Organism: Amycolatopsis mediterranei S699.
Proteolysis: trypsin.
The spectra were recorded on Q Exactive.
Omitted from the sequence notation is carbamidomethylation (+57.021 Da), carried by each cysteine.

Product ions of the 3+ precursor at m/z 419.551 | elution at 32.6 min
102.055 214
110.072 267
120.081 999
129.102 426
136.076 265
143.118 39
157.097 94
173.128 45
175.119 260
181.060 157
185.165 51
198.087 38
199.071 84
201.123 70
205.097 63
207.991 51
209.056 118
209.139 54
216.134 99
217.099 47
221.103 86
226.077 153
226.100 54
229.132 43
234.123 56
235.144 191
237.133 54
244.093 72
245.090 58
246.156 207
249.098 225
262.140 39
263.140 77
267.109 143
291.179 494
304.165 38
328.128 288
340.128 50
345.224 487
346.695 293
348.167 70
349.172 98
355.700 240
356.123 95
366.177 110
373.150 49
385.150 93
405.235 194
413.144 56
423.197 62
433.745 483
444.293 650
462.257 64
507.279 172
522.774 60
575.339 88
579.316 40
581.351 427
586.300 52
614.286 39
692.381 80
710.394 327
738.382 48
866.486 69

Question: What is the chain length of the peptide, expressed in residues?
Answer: 11 residues.

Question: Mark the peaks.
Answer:
imm(F) 120.081
y4 444.293
y5(2+) 291.179
y3 345.224
y8(2+) 433.745
y5 581.351
int GV-CO 129.102
y6 710.394
y6-H2O(2+) 346.695
imm(H) 110.072
y1 175.119
y6(2+) 355.700
int EH-H2O 249.098
a1 102.055
y2 246.156
y7(2+) 405.235
y9(2+) 507.279
int EH 267.109
int VEH 366.177
int GV 157.097
y6-H2O 692.381
b2 244.093
int VEH-H2O 348.167
y8 866.486
int FG 205.097
int GVEH 423.197
int HV-CO 209.139
int HV 237.133
b3-H2O 373.150
y2-NH3 229.132
int FGV 304.165

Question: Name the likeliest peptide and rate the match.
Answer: ENFGVEHVVAR
ID confidence: 0.99
Next best: none close

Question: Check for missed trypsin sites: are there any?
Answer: There are none.

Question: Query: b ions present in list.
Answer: b2.

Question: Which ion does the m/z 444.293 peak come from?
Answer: The peak at m/z 444.293 comes from y4, that is, the last 4 residues (VVAR), charge 1+.

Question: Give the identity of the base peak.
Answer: The ion imm(F) accounts for m/z 120.081: the immonium ion of phenylalanine.